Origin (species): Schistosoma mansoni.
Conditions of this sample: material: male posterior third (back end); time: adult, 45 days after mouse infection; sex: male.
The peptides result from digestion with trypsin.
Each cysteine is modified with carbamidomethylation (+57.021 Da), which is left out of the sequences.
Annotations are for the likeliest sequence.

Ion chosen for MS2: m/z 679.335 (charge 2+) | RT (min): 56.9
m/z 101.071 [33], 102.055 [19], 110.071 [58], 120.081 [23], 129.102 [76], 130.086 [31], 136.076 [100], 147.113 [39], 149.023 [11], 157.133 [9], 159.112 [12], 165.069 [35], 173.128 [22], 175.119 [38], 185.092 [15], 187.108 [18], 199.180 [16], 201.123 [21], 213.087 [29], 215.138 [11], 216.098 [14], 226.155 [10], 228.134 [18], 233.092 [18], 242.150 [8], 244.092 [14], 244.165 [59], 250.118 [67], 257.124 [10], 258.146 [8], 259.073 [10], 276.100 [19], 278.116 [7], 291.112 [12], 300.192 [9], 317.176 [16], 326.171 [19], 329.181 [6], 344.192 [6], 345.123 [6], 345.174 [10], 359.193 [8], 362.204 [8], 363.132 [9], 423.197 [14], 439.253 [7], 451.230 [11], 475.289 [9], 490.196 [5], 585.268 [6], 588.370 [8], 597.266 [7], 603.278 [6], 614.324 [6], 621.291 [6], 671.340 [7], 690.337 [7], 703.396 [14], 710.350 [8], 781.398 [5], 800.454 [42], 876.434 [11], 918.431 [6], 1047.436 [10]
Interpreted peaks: 147.113 (y1), 244.165 (y2), 276.100 (b2), 363.132 (b3), 129.102 (y1-18), 130.086 (y1-17), 226.155 (y2-18), 259.073 (b2-17), 345.123 (b3-18), 329.181 (int. QSI), 101.071 (Q immonium), 136.076 (Y immonium)
Match: M[Oxidation]QSITYSSSIPK, probability 90%
PTMs: oxidation on M1
Matched intensity: 34%
Bonds covered: 4 of 11
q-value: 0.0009
Protein: Putative synapsin (A0A3Q0KL50)
Organism: Schistosoma mansoni
Precursor neutral mass: 1356.655 Da